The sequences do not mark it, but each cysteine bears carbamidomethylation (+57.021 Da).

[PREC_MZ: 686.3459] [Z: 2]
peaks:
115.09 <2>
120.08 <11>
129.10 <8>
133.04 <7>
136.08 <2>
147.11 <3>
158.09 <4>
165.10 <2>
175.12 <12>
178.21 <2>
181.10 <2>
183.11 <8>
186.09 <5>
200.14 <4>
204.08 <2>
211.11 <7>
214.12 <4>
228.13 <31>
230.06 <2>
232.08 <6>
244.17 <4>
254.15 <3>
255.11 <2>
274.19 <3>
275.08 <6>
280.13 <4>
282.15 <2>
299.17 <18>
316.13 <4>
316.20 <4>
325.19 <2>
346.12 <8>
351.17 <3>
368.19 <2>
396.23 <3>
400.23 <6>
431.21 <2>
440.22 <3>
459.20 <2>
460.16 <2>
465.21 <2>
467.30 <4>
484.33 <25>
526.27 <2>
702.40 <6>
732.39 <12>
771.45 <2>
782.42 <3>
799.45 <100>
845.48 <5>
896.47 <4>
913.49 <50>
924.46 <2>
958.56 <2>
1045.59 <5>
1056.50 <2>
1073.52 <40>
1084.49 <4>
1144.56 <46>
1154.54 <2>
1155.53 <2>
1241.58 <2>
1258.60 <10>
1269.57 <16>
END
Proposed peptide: no confident match
Observed mass: 1370.677 Da

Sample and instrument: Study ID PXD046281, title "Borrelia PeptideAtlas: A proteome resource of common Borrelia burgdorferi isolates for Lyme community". Derived from Borreliella burgdorferi. Sample conditions: run type: fraction series; strain: B31-5A4; extract: total proteome, high pH reversed-phase fractionation; fraction: fraction 13.